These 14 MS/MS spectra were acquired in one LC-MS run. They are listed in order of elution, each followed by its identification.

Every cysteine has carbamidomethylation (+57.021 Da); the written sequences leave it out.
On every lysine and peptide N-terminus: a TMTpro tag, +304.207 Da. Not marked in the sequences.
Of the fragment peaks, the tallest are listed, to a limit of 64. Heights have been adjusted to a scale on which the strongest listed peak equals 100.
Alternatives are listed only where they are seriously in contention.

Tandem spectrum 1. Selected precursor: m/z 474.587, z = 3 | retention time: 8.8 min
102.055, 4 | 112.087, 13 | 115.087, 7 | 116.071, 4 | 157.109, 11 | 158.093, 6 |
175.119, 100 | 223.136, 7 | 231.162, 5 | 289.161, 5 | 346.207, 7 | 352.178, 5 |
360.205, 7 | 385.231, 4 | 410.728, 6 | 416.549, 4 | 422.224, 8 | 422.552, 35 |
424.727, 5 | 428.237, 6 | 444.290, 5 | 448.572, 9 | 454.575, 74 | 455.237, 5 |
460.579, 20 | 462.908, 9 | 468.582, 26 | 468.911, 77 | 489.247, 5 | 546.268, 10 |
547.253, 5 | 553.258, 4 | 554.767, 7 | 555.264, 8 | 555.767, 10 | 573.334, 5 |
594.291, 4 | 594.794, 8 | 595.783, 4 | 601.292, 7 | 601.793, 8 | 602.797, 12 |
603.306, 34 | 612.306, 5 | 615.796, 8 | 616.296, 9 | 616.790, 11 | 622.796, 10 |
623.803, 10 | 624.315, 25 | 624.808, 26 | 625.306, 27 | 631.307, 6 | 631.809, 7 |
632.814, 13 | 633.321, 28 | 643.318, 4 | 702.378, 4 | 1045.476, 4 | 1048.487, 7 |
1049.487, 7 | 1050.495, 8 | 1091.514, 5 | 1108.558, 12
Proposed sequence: REEEENRR - firm
Formula: C50[13C]7H97N19[15N]2O21 | Explained intensity: 38% | Cleavages seen: 6 of 7 | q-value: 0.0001 | From protein: Troponin T, cardiac muscle (Tnnt2, P50752)
Assignments:
mz,ion
175.119,y1+
468.911,precursor-NH3+++
468.582,precursor-H2O+++
624.315,b7++
112.087,immonium R-NH3
157.109,y1-H2O+
546.268,b6++
360.205,b3++
223.136,y3++
428.237,y3-NH3+
158.093,y1-NH3+
489.247,b5++
231.162,b1++
573.334,b2-NH3+
424.727,b4++
352.178,y5++
102.055,immonium E
702.378,b3-NH3+

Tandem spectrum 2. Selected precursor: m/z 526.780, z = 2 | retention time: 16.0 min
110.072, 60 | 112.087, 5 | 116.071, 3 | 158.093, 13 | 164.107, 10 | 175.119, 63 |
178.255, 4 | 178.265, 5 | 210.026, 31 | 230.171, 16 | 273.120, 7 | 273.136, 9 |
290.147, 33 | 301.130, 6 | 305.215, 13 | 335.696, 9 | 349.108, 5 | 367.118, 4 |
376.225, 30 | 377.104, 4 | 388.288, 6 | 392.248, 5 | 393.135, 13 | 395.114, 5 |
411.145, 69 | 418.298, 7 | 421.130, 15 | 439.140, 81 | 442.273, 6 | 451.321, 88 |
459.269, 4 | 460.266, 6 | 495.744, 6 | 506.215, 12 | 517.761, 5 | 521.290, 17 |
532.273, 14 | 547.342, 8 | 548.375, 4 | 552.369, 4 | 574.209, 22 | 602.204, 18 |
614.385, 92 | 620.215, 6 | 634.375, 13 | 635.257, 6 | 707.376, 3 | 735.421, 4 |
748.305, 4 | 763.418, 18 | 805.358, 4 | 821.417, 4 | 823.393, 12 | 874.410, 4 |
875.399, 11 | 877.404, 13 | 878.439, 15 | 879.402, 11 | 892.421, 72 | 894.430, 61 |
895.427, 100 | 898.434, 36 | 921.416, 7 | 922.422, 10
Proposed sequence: LECGGGR - good
Formula: C36[13C]7H74N12[15N]2O14S | Explained intensity: 12% | Cleavages seen: 5 of 6 | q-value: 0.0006
Assignments:
mz,ion
175.119,y1+
878.439,b6+
305.215,tag ion
158.093,y1-NH3+
506.215,y5+
547.342,b2+
418.298,b1+
635.257,y6+
112.087,immonium R-NH3
821.417,b5+
707.376,b3+

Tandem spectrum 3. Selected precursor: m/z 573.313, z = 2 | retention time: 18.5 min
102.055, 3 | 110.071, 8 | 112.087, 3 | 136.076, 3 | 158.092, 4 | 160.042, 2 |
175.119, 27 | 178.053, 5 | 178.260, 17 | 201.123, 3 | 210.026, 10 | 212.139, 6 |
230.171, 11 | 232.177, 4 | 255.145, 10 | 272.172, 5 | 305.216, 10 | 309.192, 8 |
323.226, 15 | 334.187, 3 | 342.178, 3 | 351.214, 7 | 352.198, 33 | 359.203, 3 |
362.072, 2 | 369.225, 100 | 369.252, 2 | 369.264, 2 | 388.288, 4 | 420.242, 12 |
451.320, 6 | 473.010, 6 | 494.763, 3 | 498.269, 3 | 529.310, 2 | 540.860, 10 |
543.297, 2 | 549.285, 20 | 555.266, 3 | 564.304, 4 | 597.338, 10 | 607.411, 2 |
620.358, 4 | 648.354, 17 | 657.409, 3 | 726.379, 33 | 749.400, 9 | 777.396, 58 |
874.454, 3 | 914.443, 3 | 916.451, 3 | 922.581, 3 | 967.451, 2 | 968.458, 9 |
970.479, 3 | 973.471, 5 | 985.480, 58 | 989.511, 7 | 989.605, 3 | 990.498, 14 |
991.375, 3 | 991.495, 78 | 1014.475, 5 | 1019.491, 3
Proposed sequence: DEVEPPR - firm
Formula: C43[13C]7H81N11[15N]2O17 | Explained intensity: 52% | Cleavages seen: 6 of 6 | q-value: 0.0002 | From protein: Titin (Ttn, A2ASS6)
Assignments:
mz,ion
369.225,y3+
777.396,b4+
726.379,y6+
352.198,y3-NH3+
175.119,y1+
549.285,b2+
648.354,b3+
420.242,b1+
305.216,tag ion
255.145,y2-NH3+
597.338,y5+
749.400,a4+
351.214,y3-H2O+
272.172,y2+
620.358,a3+
564.304,precursor-H2O++
158.092,y1-NH3+
112.087,immonium R-NH3
102.055,immonium E
874.454,b5+
498.269,y4+

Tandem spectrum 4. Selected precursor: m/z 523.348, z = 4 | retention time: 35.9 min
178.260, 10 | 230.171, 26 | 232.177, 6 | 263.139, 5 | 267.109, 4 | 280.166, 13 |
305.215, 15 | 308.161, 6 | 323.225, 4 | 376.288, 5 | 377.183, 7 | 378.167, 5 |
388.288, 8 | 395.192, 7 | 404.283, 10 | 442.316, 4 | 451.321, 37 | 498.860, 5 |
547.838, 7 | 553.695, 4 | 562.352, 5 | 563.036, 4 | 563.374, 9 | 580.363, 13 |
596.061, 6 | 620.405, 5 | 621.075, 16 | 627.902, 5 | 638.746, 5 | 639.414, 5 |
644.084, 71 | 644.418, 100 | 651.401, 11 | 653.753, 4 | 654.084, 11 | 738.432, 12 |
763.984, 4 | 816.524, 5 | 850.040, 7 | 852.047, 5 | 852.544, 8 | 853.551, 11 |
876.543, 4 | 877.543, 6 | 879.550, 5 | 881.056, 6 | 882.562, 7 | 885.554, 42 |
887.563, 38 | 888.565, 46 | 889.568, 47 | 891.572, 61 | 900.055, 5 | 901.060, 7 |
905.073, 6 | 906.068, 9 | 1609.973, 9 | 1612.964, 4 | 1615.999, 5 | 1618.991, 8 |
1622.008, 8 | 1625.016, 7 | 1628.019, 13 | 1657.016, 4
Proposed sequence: VKEEIKK - good
Formula: C71[13C]28H172N14[15N]8O24 | Explained intensity: 12% | Cleavages seen: 6 of 6 | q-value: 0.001
Assignments:
mz,ion
451.321,y1+
305.215,tag ion
404.283,b1+
563.374,y4++
547.838,b4++
498.860,y3++
376.288,a1+
627.902,y5++
442.316,y2++
563.036,y6+++

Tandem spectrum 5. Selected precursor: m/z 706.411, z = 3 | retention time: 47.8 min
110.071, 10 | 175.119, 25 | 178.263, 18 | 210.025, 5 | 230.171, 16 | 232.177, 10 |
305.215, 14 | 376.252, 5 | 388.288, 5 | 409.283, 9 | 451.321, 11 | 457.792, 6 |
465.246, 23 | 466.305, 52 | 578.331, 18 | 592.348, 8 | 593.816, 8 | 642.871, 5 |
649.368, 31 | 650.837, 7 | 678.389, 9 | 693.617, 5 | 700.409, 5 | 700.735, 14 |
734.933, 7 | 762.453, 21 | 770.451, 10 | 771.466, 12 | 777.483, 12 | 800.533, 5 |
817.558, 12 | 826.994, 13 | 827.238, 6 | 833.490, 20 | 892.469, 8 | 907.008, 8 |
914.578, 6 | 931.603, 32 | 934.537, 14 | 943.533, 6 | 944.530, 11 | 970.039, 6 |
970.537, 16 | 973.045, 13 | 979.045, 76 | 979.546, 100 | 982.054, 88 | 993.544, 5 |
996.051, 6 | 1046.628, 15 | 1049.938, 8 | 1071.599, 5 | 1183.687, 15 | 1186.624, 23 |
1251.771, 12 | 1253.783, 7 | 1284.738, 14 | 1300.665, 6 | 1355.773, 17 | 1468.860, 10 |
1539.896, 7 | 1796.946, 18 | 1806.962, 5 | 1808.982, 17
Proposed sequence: CLALATHDNPLKR - firm
Formula: C80[13C]14H159N23[15N]4O25S | Explained intensity: 49% | Cleavages seen: 10 of 12 | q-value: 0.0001 | From protein: Sarcoplasmic/endoplasmic reticulum calcium ATPase 2 (Atp2a2, O55143)
Assignments:
mz,ion
466.305,y5++
931.603,y5+
649.368,b3+
175.119,y1+
465.246,b1+
1186.624,b8+
762.453,b4+
833.490,b5+
578.331,b2+
1355.773,y9+
1183.687,y7+
1046.628,y6+
305.215,tag ion
700.735,precursor-NH3+++
934.537,b6+
1284.738,y8+
826.994,y12++
817.558,y4+
110.071,immonium H
1468.860,y10+
770.451,y11++
409.283,y4++
678.389,y9++
593.816,b8++
592.348,y7++
734.933,y10++
650.837,b9++
1539.896,y11+
914.578,y5-NH3+
457.792,y5-NH3++
1300.665,b9+
1071.599,b7+
642.871,y8++
800.533,y4-NH3+
700.409,precursor-H2O+++

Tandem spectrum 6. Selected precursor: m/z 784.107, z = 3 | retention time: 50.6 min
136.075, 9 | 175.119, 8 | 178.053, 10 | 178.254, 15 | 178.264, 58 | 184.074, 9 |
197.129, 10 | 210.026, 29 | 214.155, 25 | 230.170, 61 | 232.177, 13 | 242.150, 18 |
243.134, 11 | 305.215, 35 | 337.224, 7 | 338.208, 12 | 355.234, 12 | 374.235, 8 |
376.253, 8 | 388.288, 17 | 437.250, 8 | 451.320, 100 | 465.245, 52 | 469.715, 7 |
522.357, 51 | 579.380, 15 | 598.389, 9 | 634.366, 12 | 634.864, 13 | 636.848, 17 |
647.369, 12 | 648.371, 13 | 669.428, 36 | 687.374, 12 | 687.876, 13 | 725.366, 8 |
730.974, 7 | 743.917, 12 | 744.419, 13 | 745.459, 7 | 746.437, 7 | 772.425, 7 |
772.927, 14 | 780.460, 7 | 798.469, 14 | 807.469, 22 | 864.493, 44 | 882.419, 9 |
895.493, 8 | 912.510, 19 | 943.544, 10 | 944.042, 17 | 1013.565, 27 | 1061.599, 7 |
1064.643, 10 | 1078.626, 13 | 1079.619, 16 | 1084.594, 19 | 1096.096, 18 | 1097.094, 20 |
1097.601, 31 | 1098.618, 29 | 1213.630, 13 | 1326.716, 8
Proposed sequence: CPYKDTLGPMQK - firm
Formula: C86[13C]21H175N19[15N]6O28S2 | Explained intensity: 35% | Cleavages seen: 8 of 11 | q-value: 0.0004 | From protein: Eukaryotic translation initiation factor 3 subunit G (Eif3g, Q9Z1D1)
Assignments:
mz,ion
451.320,y1+
465.245,b1+
864.493,y5+
305.215,tag ion
807.469,y4+
944.042,y11++ isotope
636.848,b5++
579.380,y2+
1078.626,y7+
744.419,b7++ isotope
687.876,b6++ isotope
687.374,b6++
743.917,b7++
943.544,y11++
136.075,immonium Y
725.366,b3+
437.250,a1+
1061.599,y7-NH3+
772.425,b8++

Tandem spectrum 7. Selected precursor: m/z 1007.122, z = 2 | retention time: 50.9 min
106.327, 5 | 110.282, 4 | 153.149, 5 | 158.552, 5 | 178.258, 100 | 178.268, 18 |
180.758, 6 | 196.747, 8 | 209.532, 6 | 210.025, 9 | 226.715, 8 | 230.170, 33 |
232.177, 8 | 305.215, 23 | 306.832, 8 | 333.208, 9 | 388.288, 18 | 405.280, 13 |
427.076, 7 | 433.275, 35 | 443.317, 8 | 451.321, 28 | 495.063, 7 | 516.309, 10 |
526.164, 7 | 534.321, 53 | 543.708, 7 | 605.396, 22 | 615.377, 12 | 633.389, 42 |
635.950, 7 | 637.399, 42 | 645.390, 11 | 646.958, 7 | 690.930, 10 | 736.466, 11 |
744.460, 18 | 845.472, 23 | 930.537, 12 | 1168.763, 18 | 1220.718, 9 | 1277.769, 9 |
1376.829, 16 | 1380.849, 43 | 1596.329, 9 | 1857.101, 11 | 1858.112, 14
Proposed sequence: QTVPDKVWK - firm
Formula: C75[13C]21H156N16[15N]6O23 | Explained intensity: 57% | Cleavages seen: 7 of 8 | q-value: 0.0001 | From protein: Cadherin-13 (Cdh13, Q9WTR5)
Assignments:
mz,ion
534.321,b2+
1380.849,y6+
633.389,b3+
637.399,y2+
433.275,b1+
451.321,y1+
305.215,tag ion
845.472,b5+
605.396,a3+
744.460,internal VPDK
1168.763,y4+
1376.829,b7+
405.280,a1+
930.537,internal PDKVW
615.377,b3-H2O+
736.466,y3+
645.390,internal PDK
690.930,y6++
516.309,b2-H2O+
1277.769,b6+

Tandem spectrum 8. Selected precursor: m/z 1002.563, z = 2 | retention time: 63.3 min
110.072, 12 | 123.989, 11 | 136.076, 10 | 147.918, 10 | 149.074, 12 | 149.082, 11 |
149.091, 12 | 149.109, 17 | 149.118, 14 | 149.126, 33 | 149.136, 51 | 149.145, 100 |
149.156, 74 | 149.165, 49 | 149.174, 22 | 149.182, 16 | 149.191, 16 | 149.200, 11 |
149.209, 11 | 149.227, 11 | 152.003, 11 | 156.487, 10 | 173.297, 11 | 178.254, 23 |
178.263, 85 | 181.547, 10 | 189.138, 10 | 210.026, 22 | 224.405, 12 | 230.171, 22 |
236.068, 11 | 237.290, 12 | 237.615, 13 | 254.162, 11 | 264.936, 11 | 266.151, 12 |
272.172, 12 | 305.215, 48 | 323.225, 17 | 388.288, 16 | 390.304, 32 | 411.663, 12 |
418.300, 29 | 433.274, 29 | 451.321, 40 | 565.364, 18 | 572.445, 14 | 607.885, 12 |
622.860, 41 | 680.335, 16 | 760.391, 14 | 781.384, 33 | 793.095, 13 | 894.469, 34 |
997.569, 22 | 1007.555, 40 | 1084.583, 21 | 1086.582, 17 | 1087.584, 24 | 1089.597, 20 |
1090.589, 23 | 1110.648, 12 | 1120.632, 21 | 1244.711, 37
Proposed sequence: QSCTILISTMNK - firm
Formula: C73[13C]14H152N18[15N]4O26S2 | Explained intensity: 21% | Cleavages seen: 8 of 11 | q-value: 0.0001 | From protein: Dynactin subunit 1 (Dctn1, O08788)
Assignments:
mz,ion
305.215,tag ion
451.321,y1+
1007.555,b6+
894.469,b5+
781.384,b4+
433.274,b1+
997.569,y6+
1120.632,b7+
565.364,y2+
680.335,b3+
1110.648,y7+

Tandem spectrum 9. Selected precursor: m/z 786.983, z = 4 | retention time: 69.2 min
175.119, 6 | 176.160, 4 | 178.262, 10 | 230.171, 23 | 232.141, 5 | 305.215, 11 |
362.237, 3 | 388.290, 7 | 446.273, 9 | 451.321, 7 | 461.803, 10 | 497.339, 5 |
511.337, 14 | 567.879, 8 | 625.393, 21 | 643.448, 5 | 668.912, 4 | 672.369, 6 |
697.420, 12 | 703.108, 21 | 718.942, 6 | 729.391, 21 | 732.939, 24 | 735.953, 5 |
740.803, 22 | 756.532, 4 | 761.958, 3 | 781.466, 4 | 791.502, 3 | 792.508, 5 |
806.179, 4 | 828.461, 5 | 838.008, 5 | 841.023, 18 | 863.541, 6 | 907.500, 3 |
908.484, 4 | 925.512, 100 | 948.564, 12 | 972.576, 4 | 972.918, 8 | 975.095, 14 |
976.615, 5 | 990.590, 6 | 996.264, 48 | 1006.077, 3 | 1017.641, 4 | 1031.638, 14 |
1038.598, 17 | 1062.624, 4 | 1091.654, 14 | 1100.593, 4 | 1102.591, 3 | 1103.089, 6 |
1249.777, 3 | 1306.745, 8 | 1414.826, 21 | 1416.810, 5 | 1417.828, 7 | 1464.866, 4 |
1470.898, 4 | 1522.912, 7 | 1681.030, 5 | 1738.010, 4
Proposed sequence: GQKVLDSGAPIKIPVGPETLGR - firm
Formula: C123[13C]21H245N31[15N]6O39 | Explained intensity: 61% | Cleavages seen: 18 of 21 | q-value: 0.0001 | From protein: ATP synthase F(1) complex catalytic subunit beta, mitochondrial (Atp5f1b, P56480)
Assignments:
mz,ion
925.512,y9+
732.939,b9++
740.803,b13+++
729.391,y7+
703.108,b12+++
625.393,b6++
841.023,y13++
1038.598,y10+
511.337,b4++
697.420,b8++
948.564,y16++
305.215,tag ion
461.803,b3++
446.273,y4+
567.879,b5++
672.369,y6+
175.119,y1+
838.008,b11++
735.953,y11++
232.141,y2+
1681.030,y13+
643.448,internal PIK
828.461,y8+
1464.866,b9+
908.484,y9-NH3+
756.532,internal PIKI
781.466,b10++
668.912,b7++
806.179,b15+++
1470.898,y11+
1062.624,y18++
1006.077,y17++
362.237,b1+
1249.777,b6+
907.500,y9-H2O+

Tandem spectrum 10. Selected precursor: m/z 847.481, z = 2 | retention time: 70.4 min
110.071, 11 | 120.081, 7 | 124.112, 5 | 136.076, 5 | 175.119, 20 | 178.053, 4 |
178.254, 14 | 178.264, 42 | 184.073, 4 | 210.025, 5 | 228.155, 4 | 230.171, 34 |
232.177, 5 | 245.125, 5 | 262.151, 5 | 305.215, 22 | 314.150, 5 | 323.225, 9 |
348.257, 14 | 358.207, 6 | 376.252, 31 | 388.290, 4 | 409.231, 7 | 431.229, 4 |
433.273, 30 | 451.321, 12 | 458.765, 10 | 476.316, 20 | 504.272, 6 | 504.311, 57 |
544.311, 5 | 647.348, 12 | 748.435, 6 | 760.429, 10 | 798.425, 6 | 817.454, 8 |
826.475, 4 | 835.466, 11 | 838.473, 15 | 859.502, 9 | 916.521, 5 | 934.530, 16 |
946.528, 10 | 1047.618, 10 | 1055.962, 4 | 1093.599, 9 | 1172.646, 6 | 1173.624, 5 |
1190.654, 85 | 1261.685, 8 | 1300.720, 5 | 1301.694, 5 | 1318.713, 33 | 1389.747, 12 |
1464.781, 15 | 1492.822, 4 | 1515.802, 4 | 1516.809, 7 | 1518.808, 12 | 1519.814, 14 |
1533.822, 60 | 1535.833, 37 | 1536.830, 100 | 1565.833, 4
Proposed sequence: AGAPFSVIGNTISR - firm
Formula: C69[13C]7H125N19[15N]2O22 | Explained intensity: 50% | Cleavages seen: 10 of 13 | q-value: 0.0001 | From protein: Methionine aminopeptidase 1D, mitochondrial (Metap1d, Q9CPW9)
Assignments:
mz,ion
1190.654,y11+
504.311,b3+
1318.713,y13+
376.252,b1+
433.273,b2+
305.215,tag ion
175.119,y1+
476.316,a3+
934.530,b7+
838.473,precursor-H2O++
348.257,a1+
647.348,y6+
835.466,b6+
946.528,y9+
1047.618,b8+
760.429,y7+
1093.599,y10+
859.502,y8+
817.454,b6-H2O+
1261.685,y12+
120.081,immonium F
748.435,b5+
1172.646,y11-H2O+
358.207,y3-NH3+
916.521,b7-H2O+
245.125,y2-NH3+
262.151,y2+
544.311,internal PFSVI
1173.624,y11-NH3+
431.229,internal PFSV

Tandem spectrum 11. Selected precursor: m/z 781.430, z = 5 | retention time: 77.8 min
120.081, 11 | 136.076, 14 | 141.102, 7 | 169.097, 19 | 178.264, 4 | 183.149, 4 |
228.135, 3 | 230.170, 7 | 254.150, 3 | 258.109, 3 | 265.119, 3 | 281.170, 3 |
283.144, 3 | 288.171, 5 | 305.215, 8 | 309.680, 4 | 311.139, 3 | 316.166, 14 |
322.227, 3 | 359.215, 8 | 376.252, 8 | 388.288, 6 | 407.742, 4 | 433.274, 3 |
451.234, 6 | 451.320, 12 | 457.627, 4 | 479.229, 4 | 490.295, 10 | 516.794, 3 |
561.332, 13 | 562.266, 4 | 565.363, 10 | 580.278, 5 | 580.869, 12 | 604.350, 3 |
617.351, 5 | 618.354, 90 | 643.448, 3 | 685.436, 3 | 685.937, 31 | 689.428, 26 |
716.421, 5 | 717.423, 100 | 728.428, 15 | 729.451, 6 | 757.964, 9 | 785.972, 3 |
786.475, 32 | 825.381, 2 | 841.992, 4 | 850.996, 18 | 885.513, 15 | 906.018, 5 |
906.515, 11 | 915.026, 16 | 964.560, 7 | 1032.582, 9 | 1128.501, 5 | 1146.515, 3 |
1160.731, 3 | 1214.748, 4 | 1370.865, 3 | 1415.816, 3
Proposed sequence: AGGAGVPAFYTSTGYGTLVQEGGSPIKYNK - firm
Formula: C159[13C]21H279N37[15N]6O52 | Explained intensity: 85% | Cleavages seen: 19 of 29 | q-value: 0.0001 | From protein: Succinyl-CoA:3-ketoacid coenzyme A transferase 1, mitochondrial (Oxct1, Q9D0K2)
Assignments:
mz,ion
717.423,b6+
618.354,b5+
786.475,y9++
685.937,y6++
689.428,a6+
169.097,internal PA
850.996,y10++
915.026,y11++
885.513,b8+
728.428,y3+
136.076,immonium Y
316.166,internal PAF
561.332,b4+
451.320,y1+
580.869,y4++
120.081,immonium F
906.515,y11-NH3++
565.363,y2+
490.295,b3+
757.964,y8++
1032.582,b9+
376.252,b1+
305.215,tag ion
964.560,y12++
141.102,internal PA-CO
729.451,y7++
906.018,y11-H2O++
580.278,internal PAFYT
479.229,internal PAFY
841.992,y10-H2O++
457.627,y6+++
258.109,internal QE
433.274,b2+
283.144,internal FY-CO
254.150,internal GVP
643.448,internal PIK
228.135,internal VQ
1160.731,y4+
1370.865,y6+
311.139,internal FY
265.119,internal YT

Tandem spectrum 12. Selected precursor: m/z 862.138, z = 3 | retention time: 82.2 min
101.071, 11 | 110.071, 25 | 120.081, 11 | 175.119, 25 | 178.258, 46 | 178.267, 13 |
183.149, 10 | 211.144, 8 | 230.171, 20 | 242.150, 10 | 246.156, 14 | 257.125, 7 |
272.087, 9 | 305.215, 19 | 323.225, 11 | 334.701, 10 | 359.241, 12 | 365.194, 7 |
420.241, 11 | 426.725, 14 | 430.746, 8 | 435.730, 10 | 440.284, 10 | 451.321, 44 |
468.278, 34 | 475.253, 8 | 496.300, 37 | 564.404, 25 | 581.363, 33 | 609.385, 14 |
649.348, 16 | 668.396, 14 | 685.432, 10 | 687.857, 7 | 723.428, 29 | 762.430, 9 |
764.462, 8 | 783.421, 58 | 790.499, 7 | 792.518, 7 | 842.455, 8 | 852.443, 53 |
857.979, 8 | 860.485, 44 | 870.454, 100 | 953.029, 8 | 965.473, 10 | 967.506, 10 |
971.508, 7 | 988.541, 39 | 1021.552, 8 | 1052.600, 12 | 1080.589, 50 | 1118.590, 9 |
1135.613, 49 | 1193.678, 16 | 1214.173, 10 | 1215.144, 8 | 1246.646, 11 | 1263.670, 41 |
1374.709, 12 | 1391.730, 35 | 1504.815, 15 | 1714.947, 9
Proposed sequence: YISDSPILQQFQHNIHLAR - firm
Formula: C111[13C]7H183N31[15N]2O32 | Explained intensity: 74% | Cleavages seen: 18 of 18 | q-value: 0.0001 | From protein: Nicotinamide/nicotinic acid mononucleotide adenylyltransferase 3 (Nmnat3, Q99JR6)
Assignments:
mz,ion
870.454,b5+
783.421,b4+
852.443,b5-H2O+
1080.589,b7+
1135.613,y9+
860.485,y7+
1263.670,y10+
988.541,y8+
496.300,y4+
1391.730,y11+
468.278,b1+
581.363,b2+
723.428,y6+
175.119,y1+
110.071,immonium H
305.215,tag ion
1193.678,b8+
1504.815,y12+
609.385,y5+
668.396,b3+
246.156,y2+
359.241,y3+
1052.600,a7+
1374.709,y11-NH3+
1246.646,y10-NH3+
120.081,immonium F
101.071,immonium Q
967.506,b6+
440.284,a1+
242.150,internal LQ
183.149,internal PI-CO
1118.590,y9-NH3+
1714.947,y14+
211.144,internal PI
857.979,y14++
842.455,a5+
430.746,y7++
365.194,internal HNI
687.857,y11-NH3++
257.125,internal QQ

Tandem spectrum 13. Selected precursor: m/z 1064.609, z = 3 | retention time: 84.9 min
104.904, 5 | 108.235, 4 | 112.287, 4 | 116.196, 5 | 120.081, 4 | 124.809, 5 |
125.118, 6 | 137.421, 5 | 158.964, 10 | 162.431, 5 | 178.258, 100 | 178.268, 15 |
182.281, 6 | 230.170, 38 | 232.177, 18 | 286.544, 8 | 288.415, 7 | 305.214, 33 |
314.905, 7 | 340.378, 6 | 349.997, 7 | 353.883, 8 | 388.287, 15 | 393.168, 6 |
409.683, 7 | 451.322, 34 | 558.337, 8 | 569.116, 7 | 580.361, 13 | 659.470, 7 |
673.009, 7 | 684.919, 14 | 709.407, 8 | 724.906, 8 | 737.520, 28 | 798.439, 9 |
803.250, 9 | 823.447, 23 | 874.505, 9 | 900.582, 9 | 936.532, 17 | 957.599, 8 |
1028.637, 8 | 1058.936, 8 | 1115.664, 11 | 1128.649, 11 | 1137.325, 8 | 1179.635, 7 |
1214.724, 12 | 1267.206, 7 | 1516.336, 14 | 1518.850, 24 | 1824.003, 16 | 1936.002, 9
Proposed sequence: KYGASFGEFIDKLNEEK - firm
Formula: C122[13C]28H235N25[15N]8O41 | Explained intensity: 39% | Cleavages seen: 13 of 16 | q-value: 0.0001 | From protein: ATP synthase peripheral stalk subunit b, mitochondrial (Atp5pb, Q9CQQ7)
Assignments:
mz,ion
451.322,y1+
305.214,tag ion
737.520,b1+
823.447,y4+
936.532,y5+
1824.003,b11+
684.919,y6++
580.361,y2+
1115.664,b5+
1128.649,b12++
798.439,b9++
900.582,b2+
558.337,b5++
709.407,y3+
957.599,b3+
1028.637,b4+
1058.936,precursor-NH3+++
724.906,b8++
120.081,immonium F

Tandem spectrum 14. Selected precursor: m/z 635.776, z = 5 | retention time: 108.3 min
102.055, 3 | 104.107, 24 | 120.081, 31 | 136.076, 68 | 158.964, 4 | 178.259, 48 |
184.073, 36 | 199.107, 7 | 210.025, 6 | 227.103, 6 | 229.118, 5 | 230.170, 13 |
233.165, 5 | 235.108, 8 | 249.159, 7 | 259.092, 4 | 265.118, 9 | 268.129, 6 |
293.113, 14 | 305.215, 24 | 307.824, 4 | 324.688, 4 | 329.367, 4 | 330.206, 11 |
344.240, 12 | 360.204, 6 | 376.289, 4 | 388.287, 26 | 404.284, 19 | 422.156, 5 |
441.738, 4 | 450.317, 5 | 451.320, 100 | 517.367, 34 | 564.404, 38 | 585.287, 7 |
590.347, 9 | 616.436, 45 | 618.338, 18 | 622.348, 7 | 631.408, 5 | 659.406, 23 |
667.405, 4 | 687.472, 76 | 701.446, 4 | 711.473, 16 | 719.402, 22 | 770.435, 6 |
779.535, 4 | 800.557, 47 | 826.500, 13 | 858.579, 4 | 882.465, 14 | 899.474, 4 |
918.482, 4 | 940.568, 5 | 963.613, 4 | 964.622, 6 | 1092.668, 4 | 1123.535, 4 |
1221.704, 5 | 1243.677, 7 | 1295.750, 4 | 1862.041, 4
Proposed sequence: VLVALYEEPEKPTSALDFLK - firm
Formula: C130[13C]21H243N25[15N]6O41 | Explained intensity: 63% | Cleavages seen: 13 of 19 | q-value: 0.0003 | From protein: c-Myc-binding protein (Mycbp, Q9EQS3)
Assignments:
mz,ion
451.320,y1+
687.472,b4+
136.076,immonium Y
800.557,b5+
616.436,b3+
564.404,y2+
517.367,b2+
120.081,immonium F
305.215,tag ion
659.406,internal PEK
404.284,b1+
711.473,y3+
293.113,internal YE
826.500,y4+
265.118,internal YE-CO
199.107,internal PT
585.287,internal PTSALD
227.103,internal EP
1221.704,b8+
422.156,internal YEE
229.118,internal LD
631.408,internal KPT
1295.750,y9+
963.613,b6+
1092.668,b7+
259.092,internal EE
376.289,a1+
102.055,immonium E

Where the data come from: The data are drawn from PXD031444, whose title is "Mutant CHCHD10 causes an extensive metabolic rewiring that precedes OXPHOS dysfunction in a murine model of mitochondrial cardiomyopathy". This sample is of Mus musculus origin. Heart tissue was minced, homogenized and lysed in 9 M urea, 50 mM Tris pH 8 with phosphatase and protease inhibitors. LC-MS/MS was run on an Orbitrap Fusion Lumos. Sample conditions: material: heart. Digest: trypsin. Setup: Orbitrap Fusion Lumos, HCD.